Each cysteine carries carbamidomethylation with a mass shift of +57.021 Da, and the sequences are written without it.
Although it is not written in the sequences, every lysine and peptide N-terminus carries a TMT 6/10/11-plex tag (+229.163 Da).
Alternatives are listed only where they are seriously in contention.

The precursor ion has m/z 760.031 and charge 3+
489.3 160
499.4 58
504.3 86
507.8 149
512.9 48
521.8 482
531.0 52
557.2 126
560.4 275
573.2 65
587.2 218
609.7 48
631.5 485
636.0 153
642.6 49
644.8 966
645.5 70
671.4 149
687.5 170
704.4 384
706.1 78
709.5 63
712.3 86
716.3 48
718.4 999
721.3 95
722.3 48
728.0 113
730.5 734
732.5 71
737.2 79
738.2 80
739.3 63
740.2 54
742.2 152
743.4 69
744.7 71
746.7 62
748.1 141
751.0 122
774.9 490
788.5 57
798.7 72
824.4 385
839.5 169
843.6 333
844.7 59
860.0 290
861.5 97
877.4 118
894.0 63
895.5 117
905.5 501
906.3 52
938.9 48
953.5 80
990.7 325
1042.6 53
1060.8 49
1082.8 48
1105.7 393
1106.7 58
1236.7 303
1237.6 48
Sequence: D(-h2o)DDSNFHMDFIVAASNLR - very low / DD(-h2o)DSNFHMDFIVAASNLR - very low / DDD(-h2o)SNFHMDFIVAASNLR - very low
Observed mass: 2277.071 Da
Identified fragments for the leading candidate: 718.4 (b10^2) | 644.8 (b9^2) | 730.5 (y7) | 905.5 (b6) | 774.9 (b11^2) | 631.5 (y6) | 521.8 (b7^2) | 1105.7 (y10) | 824.4 (b12^2) | 843.6 (y8) | 990.7 (y9) | 1236.7 (y11) | 860.0 (b13^2) | 560.4 (y5) | 587.2 (b8^2) | 687.5 (y12^2) | 489.3 (y4) | 636.0 (b9-H2O^2) | 507.8 (y13^3) | 557.2 (b3) | 877.4 (a6) | 895.5 (b14^2) | 861.5 (y15^2) | 844.7 (y8 M+1) | 1106.7 (y10 M+1) | 1042.6 (b7) | 906.3 (b6 M+1) | 938.9 (b15^2) | 1237.6 (y11 M+1)

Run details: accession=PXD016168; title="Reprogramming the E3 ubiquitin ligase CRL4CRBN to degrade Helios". Sampled organism(s): Homo sapiens. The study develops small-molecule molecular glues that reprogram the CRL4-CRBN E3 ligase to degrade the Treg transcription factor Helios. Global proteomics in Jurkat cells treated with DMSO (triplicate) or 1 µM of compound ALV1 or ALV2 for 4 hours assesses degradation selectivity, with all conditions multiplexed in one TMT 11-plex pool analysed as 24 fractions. Sample details: run type: fraction series; strain: Jurkat; material: cells; health: T-cell acute lymphoblastic leukemia cell line; time: 4 hours; tmt channels: vehicle (DMSO) x3, ALV1 1 µM, ALV2 1 µM; fraction: 16. The sample was digested using trypsin. The spectra come from Orbitrap Fusion Lumos, and fragmentation was by CID. Fragments were measured at unit resolution, so match them within 0.5 m/z.